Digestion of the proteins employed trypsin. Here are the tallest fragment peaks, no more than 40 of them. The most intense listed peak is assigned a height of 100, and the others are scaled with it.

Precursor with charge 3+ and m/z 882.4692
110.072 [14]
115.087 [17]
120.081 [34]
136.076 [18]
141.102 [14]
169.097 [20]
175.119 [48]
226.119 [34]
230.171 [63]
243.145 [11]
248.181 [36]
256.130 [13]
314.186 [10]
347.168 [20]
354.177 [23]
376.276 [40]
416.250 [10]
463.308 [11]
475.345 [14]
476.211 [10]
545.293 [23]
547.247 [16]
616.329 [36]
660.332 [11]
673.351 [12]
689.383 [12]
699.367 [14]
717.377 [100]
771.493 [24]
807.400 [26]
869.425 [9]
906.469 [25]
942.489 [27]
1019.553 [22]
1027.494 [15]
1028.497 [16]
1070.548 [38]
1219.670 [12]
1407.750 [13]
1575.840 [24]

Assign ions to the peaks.
- 717.377: b4+
- 230.171: whole tag
- 175.119: y1+
- 1070.548: b7+
- 616.329: b3+
- 226.119: int(PQ)
- 120.081: imm. F
- 942.489: b6+
- 807.400: y7+
- 906.469: y8+
- 1575.840: y15+
- 545.293: b2+
- 354.177: int(PQQ)
- 1019.553: y9+
- 169.097: int(PA)
- 347.168: y3+
- 547.247: y5+
- 141.102: int(PA-CO)
- 699.367: b4-H2O+
- 1407.750: y13+
- 256.130: int(PAS)
- 689.383: a4+
- 1219.670: y11+
- 660.332: y6+
- 416.250: b1+
- 476.211: y4+

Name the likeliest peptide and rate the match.
[TMT6plex]-WEATPQQPASTSLLVFLAEGDR
Match confidence: 99%

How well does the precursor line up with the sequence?
Calculated m/z 882.4639 implies an error of +6.0 ppm.